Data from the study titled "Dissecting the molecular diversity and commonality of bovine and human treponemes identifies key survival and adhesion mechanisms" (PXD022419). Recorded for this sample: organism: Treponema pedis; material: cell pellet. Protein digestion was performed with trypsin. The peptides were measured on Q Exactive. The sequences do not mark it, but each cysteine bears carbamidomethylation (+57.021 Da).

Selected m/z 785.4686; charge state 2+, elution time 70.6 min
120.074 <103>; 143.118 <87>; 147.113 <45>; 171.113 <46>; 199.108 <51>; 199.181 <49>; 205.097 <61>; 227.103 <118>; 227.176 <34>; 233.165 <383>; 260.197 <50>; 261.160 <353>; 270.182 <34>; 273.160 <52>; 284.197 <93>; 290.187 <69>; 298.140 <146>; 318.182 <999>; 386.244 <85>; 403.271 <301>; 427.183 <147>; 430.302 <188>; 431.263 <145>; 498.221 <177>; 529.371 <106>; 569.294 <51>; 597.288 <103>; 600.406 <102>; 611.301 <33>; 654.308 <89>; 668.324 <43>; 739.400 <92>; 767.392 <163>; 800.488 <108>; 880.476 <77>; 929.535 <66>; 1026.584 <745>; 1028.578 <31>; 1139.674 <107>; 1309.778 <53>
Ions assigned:
- y1 +K, 147.113
- y2 +I, 260.197
- y4 +GL, 430.302
- y5 +V, 529.371
- y6 +A, 600.406
- y8 +AE, 800.488
- y9 +E, 929.535
- y10 +P, 1026.584
- y11 +L, 1139.674
- y13 +GI, 1309.778
- b2 +IF, 261.160
- b3 +G, 318.182
- b4 +I, 431.263
- a2, 233.165
- a3, 290.187
- a4, 403.271
- internal-GI-CO, 143.118
- internal-GI, 171.113
- internal-PE-CO, 199.108
- internal-IL-CO, 199.181
- internal-FG, 205.097
- internal-PE, 227.103
- internal-IL, 227.176
- internal-VGL, 270.182
- internal-GIL, 284.197
- internal-PEA, 298.140
- internal-PEAE, 427.183
- internal-PEAEA, 498.221
- internal-PEAEAV, 597.288
Assignment: IFGILPEAEAVGLIK
ID confidence: 99%
PTMs: none | Monoisotopic mass: 1568.9178 Da | Precursor mass error: +3.1 ppm | Intensity explained: 86% | Backbone bonds with an ion: 11 of 14 | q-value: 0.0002